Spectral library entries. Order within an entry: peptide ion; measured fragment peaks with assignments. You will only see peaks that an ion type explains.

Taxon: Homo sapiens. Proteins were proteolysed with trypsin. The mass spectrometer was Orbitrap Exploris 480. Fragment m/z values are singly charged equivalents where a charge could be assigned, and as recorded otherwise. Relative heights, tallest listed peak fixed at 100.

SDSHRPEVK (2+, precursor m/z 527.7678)
110.072 | 3% = imm. H
129.102 | 12% = y1-18
130.086 | 3% = y1-17
147.113 | 6% = y1
246.181 | 4% = y2
383.220 | 2% = y6^2
405.180 | 3% = b7^2
472.274 | 2% = y4
484.248 | 2% = y8^2
519.256 | 4% = prec-17^2
583.260 | 2% = b5
628.376 | 2% = y5
809.353 | 8% = b7
852.469 | 15% = y7
908.423 | 7% = b8
1054.527 | 100% = prec
Estimated probability: 99%

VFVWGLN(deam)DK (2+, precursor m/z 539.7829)
120.081 | 80% = imm. F
129.102 | 12% = y1-18
147.113 | 11% = y1
159.093 | 21% = imm. W
219.149 | 97% = a2
247.144 | 97% = b2
262.139 | 36% = y2
346.211 | 11% = b3
377.167 | 27% = y3
472.223 | 12% = int(WGLN(deam))
490.252 | 11% = y4
547.274 | 41% = y5
733.355 | 94% = y6
832.421 | 100% = y7
979.494 | 24% = y8
Estimated probability: 99%